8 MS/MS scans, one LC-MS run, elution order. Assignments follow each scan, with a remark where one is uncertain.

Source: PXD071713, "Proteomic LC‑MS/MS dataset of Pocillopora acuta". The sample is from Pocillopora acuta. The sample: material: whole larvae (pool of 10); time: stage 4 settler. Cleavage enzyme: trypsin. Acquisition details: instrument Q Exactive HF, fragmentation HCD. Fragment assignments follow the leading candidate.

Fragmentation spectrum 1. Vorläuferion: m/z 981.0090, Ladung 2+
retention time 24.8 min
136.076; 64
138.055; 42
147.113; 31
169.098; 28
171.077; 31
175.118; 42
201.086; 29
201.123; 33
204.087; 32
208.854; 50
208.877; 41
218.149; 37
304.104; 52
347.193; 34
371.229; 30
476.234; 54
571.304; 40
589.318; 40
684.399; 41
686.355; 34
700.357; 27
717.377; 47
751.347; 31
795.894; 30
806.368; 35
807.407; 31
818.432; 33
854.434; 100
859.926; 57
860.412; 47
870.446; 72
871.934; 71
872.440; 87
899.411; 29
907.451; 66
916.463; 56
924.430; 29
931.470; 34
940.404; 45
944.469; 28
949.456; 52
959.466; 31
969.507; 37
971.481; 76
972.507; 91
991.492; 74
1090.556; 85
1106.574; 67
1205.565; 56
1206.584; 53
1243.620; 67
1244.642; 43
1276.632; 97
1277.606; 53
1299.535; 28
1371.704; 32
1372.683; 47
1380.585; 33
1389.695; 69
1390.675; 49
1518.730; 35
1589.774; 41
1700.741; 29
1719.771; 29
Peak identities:
m/z 147.113: y1
m/z 218.149: y2
m/z 347.193: y3
m/z 476.234: y4
m/z 589.318: y5
m/z 717.377: y6
m/z 854.434: y7
m/z 991.492: y8
m/z 1090.556: y9
m/z 1276.632: y11
m/z 1389.695: y12
m/z 1518.730: y13
m/z 1589.774: y14
m/z 859.926: y15^2+
m/z 916.463: y16^2+
m/z 371.229: b3
m/z 571.304: b5
m/z 684.399: b6
m/z 870.446: b8
m/z 969.507: b9
m/z 1106.574: b10
m/z 1243.620: b11
m/z 1371.704: b12
m/z 686.355: b12^2+
m/z 807.407: b14^2+
m/z 871.934: b15^2+
m/z 907.451: b16^2+
m/z 201.123: y2-NH3
m/z 700.357: y6-NH3
m/z 1372.683: y12-NH3
m/z 201.086: EA internal
m/z 872.440: b15^2+ isotope
Plausible peptides:
  KLEAELADVHHQLEEAK via the M+1 peak [secure]
Mods: none
Calculated mass: 1959.0062 Da
Share of listed intensity explained: 55%
Order not shown by the fragments: A7-D8

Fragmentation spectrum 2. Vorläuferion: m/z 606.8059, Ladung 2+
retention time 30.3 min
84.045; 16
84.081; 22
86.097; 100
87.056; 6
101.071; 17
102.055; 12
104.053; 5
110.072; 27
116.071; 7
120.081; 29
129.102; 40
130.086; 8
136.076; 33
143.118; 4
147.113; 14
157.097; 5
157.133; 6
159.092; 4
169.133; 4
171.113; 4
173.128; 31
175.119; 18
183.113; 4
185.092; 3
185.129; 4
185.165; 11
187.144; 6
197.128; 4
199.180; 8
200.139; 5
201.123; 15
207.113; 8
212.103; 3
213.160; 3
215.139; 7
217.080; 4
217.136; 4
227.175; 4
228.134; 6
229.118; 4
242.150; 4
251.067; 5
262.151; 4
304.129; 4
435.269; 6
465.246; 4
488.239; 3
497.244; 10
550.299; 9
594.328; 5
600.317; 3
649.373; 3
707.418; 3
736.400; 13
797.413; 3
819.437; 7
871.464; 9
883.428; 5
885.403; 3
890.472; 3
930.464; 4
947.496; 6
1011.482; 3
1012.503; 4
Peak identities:
m/z 175.119: y1
m/z 435.269: y3
m/z 550.299: y4
m/z 649.373: y5
m/z 736.400: y6
m/z 883.428: y7
m/z 1011.482: y8
m/z 201.123: b2
m/z 819.437: y7-CH4SO
m/z 947.496: y8-CH4SO
m/z 497.244: y8-H2O^2+
m/z 183.113: b2-H2O
m/z 173.128: a2
m/z 84.045: Imm-Q-NH3
m/z 86.097: Imm-L/I
m/z 101.071: Imm-Q
m/z 104.053: Imm-M
m/z 120.081: Imm-F
Plausible peptides:
  SIQM(ox)SVDFIR via the M+1 peak [secure]
Mods: oxidation on M4
Calculated mass: 1210.6016 Da
Share of listed intensity explained: 46%
Order not shown by the fragments: S1-I2, F8-I9

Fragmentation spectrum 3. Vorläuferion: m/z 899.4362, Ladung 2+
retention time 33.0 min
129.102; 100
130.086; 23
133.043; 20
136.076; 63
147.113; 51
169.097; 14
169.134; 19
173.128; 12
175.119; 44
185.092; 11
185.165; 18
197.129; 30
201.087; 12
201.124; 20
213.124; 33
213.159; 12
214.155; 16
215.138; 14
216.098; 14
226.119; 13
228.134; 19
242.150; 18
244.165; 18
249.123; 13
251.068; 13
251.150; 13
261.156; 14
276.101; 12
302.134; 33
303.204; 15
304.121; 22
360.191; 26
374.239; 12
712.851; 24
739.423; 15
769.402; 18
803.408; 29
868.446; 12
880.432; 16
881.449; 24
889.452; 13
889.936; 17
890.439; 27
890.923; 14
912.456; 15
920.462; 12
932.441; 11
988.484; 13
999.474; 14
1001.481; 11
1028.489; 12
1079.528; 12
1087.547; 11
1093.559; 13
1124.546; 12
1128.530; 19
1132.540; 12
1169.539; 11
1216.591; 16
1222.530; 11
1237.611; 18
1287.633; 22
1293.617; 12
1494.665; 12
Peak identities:
m/z 147.113: y1
m/z 303.204: y3
m/z 988.484: b8
m/z 1087.547: b9
m/z 1216.591: b10
m/z 1494.665: b12
m/z 129.102: y1-H2O
m/z 130.086: y1-NH3
m/z 889.936: precursor-H2O^2+
m/z 890.439: precursor-NH3^2+
m/z 136.076: Imm-Y
Plausible peptides:
  RDFTPEELVEYDGVK via the M+1 peak [favoured]

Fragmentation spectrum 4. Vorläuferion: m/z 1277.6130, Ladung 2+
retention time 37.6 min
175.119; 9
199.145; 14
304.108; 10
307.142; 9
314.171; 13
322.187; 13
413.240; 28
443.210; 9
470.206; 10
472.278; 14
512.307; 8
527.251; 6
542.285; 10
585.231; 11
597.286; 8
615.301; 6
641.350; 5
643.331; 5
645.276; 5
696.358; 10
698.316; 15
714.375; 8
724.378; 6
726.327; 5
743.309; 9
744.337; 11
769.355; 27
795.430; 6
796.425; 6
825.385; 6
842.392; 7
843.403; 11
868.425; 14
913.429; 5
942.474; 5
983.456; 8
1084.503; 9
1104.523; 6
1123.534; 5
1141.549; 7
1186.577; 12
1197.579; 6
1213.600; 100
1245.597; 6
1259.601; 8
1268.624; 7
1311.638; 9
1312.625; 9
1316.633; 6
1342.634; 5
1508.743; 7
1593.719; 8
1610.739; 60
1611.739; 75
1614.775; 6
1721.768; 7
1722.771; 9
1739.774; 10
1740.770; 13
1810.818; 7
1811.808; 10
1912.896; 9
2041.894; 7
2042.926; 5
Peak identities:
m/z 307.142: y2
m/z 470.206: y3
m/z 585.231: y4
m/z 698.316: y5
m/z 769.355: y6
m/z 868.425: y7
m/z 983.456: y8
m/z 1084.503: y9
m/z 1197.579: y10
m/z 1311.638: y11
m/z 1610.739: y14
m/z 1739.774: y15
m/z 1810.818: y16
m/z 199.145: b2
m/z 413.240: b4
m/z 512.307: b5
m/z 641.350: b6
m/z 942.474: b9
m/z 1593.719: y14-NH3
m/z 1721.768: y15-H2O
m/z 1722.771: y15-NH3
m/z 724.378: b7-H2O
m/z 795.430: b8-H2O
m/z 314.171: VVD internal
m/z 1611.739: y14 isotope
m/z 1740.770: y15 isotope
m/z 1811.808: y16 isotope
Plausible peptides:
  VVVDVETAEPSDNLTDVALDYC(cam)K via the M+2 peak [probable]
Mods: carbamidomethylation on C22
Calculated mass: 2551.2000 Da
Share of listed intensity explained: 52%
Order not shown by the fragments: V3-D4, P10-D12, C22-K23

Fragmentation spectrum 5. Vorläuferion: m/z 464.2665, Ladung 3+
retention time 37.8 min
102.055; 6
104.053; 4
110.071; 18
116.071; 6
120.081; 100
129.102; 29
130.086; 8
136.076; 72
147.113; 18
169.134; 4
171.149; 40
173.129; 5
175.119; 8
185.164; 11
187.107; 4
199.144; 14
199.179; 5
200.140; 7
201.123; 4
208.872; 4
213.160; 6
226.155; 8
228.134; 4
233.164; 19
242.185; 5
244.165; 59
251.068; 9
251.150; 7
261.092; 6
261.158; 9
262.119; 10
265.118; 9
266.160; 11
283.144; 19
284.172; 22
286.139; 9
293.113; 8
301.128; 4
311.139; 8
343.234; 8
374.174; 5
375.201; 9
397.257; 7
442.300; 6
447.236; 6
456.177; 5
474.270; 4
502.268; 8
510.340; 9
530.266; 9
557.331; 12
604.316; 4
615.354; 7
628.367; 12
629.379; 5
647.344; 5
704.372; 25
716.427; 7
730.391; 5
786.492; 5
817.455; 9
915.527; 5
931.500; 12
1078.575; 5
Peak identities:
m/z 147.113: y1
m/z 284.172: y2
m/z 447.236: y3
m/z 647.344: y5
m/z 704.372: y6
m/z 817.455: y7
m/z 931.500: y8
m/z 1078.575: y9
m/z 199.144: b2
m/z 129.102: y1-H2O
m/z 130.086: y1-NH3
m/z 266.160: y2-H2O
m/z 171.149: a2
m/z 173.129: SI-CO internal
m/z 185.164: VL-CO internal
m/z 200.140: NI-CO internal
m/z 201.123: SI internal
m/z 213.160: VL internal
m/z 228.134: NI internal
m/z 233.164: LF-CO internal
m/z 261.158: LF internal
m/z 262.119: FN internal
m/z 301.128: YH internal
m/z 375.201: LFN internal
m/z 474.270: VLFN internal
m/z 110.071: Imm-H
m/z 120.081: Imm-F
m/z 136.076: Imm-Y
Plausible peptides:
  VVLFNIGSIYHK via the M+1 peak [secure]
Mods: none
Calculated mass: 1388.7816 Da
Share of listed intensity explained: 61%
Order not shown by the fragments: S8-I9

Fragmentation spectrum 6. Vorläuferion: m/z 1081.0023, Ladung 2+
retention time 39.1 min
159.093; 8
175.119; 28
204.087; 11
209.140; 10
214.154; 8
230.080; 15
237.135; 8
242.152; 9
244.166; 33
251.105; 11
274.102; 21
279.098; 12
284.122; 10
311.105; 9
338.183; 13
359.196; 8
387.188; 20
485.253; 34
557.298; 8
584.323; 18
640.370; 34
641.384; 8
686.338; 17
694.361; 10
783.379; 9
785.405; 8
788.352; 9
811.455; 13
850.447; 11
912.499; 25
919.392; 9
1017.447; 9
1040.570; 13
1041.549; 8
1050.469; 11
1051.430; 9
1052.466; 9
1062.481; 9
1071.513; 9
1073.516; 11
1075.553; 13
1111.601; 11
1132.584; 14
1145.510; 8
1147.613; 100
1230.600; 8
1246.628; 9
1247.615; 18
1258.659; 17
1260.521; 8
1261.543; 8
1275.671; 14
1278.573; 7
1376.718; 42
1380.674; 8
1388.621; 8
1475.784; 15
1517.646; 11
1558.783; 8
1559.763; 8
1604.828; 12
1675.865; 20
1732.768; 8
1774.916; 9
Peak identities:
m/z 175.119: y1
m/z 485.253: y3
m/z 1017.447: y8
m/z 1145.510: y9
m/z 1260.521: y10
m/z 1517.646: y12
m/z 242.152: b2
m/z 214.154: a2
m/z 159.093: Imm-W
Plausible peptides:
  QIWTLEQDQGSDIC(cam)YFR via the M+2 peak [probable]
Mods: carbamidomethylation on C14
Calculated mass: 2157.9790 Da
Share of listed intensity explained: 13%
Order not shown by the fragments: Q1-I2, W3-L5, E6-Q7, G10-C14, Y15-F16

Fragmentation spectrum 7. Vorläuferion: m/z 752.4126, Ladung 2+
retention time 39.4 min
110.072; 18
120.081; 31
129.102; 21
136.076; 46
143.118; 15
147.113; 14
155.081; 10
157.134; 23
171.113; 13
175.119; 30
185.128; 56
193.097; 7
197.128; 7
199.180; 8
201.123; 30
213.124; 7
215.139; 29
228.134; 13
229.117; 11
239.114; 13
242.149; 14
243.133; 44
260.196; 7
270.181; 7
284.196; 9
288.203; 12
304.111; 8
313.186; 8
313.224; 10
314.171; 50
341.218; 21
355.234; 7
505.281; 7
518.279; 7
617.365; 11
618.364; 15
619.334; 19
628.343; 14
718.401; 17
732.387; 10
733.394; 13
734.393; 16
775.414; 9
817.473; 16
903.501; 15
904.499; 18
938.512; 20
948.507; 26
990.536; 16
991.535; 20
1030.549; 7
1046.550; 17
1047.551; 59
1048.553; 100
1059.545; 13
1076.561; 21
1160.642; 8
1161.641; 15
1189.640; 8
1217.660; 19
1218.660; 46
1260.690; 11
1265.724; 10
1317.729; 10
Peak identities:
m/z 147.113: y1
m/z 260.196: y2
m/z 518.279: y4
m/z 619.334: y5
m/z 718.401: y6
m/z 817.473: y7
m/z 948.507: y8
m/z 1076.561: y9
m/z 1189.640: y10
m/z 1260.690: y11
m/z 243.133: b2
m/z 314.171: b3
m/z 129.102: y1-H2O
m/z 1059.545: y9-NH3
m/z 215.139: a2
m/z 313.186: ALQ internal
Plausible peptides:
  IEALQMVVTEEIK via the M+1 peak [secure]
Mods: none
Calculated mass: 1501.8062 Da
Share of listed intensity explained: 26%
Order not shown by the fragments: I1-E2

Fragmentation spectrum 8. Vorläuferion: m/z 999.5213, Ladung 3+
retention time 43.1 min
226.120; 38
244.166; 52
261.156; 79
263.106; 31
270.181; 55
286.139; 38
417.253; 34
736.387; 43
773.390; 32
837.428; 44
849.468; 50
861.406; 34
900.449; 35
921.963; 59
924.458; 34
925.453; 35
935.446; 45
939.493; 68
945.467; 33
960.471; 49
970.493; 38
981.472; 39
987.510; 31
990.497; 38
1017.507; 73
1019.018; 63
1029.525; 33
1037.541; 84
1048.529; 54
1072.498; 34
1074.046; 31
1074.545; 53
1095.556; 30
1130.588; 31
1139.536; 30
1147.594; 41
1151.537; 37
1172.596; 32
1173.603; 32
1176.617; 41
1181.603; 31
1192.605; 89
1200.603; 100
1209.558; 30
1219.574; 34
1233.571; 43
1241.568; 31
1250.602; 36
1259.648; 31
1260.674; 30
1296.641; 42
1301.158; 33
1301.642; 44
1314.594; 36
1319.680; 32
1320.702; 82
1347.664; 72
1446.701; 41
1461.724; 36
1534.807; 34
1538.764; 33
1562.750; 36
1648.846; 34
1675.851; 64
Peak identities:
m/z 261.156: y2
m/z 736.387: y7
m/z 849.468: y8
m/z 1192.605: y11
m/z 1320.702: y12
m/z 1259.648: y22^2+
m/z 837.428: b7
m/z 924.458: b8
m/z 1037.541: b9
m/z 1200.603: b10
m/z 1347.664: b11
m/z 1461.724: b12
m/z 1562.750: b13
m/z 1675.851: b14
m/z 1017.507: b17^2+
m/z 1074.046: b18^2+
m/z 1130.588: b19^2+
m/z 1172.596: b20-NH3^2+
m/z 1319.680: a11
m/z 925.453: b8 isotope
m/z 1074.545: b18^2+ isotope
Plausible peptides:
  FSSRPYVSLYFNTIKDDILTSSTVNK via the M+1 peak [secure]
Mods: none
Calculated mass: 2994.5339 Da
Share of listed intensity explained: 40%
Source protein: Uncharacterized protein (pdam_00011689, A0A3M6URF6)
Order not shown by the fragments: F1-R4, P5-V7, T20-V24, N25-K26